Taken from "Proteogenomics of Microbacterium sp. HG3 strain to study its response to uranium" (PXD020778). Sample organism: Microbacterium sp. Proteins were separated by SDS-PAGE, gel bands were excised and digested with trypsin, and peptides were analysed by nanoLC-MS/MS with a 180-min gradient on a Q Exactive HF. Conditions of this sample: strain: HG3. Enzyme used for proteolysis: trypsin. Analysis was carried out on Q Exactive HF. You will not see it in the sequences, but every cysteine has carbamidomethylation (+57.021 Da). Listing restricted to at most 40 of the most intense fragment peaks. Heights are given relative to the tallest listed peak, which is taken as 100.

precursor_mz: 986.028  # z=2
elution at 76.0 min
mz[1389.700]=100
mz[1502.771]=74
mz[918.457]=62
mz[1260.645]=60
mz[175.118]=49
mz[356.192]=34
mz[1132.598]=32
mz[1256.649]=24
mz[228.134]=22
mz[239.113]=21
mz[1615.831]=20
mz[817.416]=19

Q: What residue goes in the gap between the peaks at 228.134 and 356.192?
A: They sit 128.058 apart, and that matches glutamine (Q) (residue mass 128.059).

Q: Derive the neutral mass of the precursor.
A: (m/z − 1.00728) × 2 = 1970.041 Da.

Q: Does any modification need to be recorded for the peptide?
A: No.

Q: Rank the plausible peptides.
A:
* VQQLLEQTLTQANSEIR: confident, 99%

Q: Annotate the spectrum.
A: 175.118 is y1; 228.134 is b2; 356.192 is b3; 817.416 is y7; 918.457 is y8; 1132.598 is y10; 1260.645 is y11; 1389.700 is y12; 1502.771 is y13

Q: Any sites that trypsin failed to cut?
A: No site was missed.